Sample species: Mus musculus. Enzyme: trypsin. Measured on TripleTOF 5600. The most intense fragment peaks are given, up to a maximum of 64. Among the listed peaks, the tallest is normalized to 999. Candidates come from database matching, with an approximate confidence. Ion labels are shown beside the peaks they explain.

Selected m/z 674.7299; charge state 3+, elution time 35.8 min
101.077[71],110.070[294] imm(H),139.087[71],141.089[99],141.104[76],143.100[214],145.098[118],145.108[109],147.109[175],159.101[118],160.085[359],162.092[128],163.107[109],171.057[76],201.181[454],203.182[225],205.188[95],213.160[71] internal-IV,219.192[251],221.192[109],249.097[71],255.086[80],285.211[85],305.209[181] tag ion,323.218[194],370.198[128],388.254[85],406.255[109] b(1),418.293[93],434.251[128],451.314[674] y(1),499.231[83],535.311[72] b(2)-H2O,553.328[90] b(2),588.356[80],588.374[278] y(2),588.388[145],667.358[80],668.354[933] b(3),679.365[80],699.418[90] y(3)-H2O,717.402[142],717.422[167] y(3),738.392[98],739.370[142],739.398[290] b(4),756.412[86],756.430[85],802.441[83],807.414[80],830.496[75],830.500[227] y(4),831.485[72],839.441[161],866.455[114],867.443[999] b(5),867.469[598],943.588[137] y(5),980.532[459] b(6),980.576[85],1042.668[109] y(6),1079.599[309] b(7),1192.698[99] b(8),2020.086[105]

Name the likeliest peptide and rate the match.
(itraq8)-TFDAQIVIIEHK(itraq8)
Conf.: 99%

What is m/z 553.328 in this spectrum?
m/z 553.328 is b(2): the first 2 residues (TF), charge 1+.

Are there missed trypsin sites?
It has none.

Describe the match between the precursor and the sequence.
We calculate m/z 674.7330, so the error is -4.6 ppm.